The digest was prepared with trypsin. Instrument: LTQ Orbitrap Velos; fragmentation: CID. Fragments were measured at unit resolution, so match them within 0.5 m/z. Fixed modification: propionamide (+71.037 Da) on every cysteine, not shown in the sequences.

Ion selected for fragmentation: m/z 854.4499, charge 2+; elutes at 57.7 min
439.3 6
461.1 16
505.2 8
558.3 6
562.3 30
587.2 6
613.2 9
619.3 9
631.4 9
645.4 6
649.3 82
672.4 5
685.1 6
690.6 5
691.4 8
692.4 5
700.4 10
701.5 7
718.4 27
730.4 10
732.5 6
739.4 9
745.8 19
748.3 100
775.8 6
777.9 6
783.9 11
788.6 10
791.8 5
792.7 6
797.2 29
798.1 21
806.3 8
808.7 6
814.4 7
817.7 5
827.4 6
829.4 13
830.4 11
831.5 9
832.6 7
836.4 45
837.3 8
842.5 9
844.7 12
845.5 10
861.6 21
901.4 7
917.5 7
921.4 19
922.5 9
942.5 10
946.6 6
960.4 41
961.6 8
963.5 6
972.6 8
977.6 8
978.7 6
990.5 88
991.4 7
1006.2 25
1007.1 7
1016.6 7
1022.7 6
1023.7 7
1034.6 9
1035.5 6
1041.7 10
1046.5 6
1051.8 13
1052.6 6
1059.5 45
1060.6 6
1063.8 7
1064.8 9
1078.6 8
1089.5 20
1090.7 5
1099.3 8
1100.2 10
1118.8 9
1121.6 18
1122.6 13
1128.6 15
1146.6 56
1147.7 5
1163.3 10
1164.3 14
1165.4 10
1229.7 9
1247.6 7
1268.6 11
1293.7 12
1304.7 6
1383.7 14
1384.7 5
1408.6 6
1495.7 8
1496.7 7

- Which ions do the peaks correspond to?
  562.3 → y6+ or b5+
619.3 → b6+
649.3 → y7+
700.4 → b7-H2O+
718.4 → b7+
730.4 → y8-H2O+
748.3 → y8+ or y15++
829.4 → b8-H2O+
861.6 → y9+
942.5 → b9-H2O+
960.4 → b9+
961.6 → b9+ iso1
990.5 → y10+
991.4 → y10+ iso1
1059.5 → b10+
1060.6 → b10+ iso1
1089.5 → y11+
1090.7 → y11+ iso1
1128.6 → b11-H2O+ or y12-H2O+
1146.6 → y12+
1147.7 → y12+ iso1
1229.7 → b12-H2O+
1247.6 → b12+
1293.7 → y13+
1304.7 → b13+
1408.6 → y14+
1495.7 → y15+
1496.7 → y15+ iso1

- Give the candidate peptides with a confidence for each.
  VLSDFGVEIVSTGGTAR
Estimated confidence: 0.99
Alternative assignments: none close

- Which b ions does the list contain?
  b6, b7, b9, b10, b12 and b13.